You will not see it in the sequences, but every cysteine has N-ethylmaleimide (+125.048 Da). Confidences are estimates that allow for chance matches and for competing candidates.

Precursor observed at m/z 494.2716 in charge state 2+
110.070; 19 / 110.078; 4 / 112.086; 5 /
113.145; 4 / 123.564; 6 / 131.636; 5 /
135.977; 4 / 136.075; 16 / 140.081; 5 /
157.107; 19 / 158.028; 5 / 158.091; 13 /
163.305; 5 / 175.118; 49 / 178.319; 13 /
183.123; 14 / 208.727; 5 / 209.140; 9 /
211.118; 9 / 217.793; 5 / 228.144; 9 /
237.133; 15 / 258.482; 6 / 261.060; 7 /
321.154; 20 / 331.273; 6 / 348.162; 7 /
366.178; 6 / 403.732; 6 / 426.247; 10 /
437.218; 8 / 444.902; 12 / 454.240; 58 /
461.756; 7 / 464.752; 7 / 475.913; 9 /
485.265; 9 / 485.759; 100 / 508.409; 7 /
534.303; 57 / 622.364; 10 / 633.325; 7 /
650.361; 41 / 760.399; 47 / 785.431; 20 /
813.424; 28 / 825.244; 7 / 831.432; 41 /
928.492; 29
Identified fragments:
175.118  y(1) +R
534.303  y(4) +PVY
760.399  y(6) +PE
831.432  y(7) +A
228.144  b(2) +RA
454.240  b(4) +PE
650.361  b(6) +PV
813.424  b(7) +Y
157.107  y(1)-H2O
158.091  y(1)-NH3
321.154  y(2)-NH3
211.118  b(2)-NH3
437.218  b(4)-NH3
426.247  a(4)
622.364  a(6)
785.431  a(7)
485.265  precursor-H2O(2+)
485.759  precursor-NH3(2+)
112.086  Imm-R-NH3
136.075  Imm-Y
Best hit: RAPEPVYR, confident, 99%
Molecular formula: C44H70N14O12; Intensity explained: 70%; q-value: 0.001

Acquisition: The study's record names Yarrowia lipolytica and Rhodotorula toruloides. Experimental condition: strain: IFO0880; material: cells; method: label-free data-dependent acquisition, Orbitrap Fusion Lumos. The peptides come from proteins digested with trypsin. Note that fragmentation was by HCD.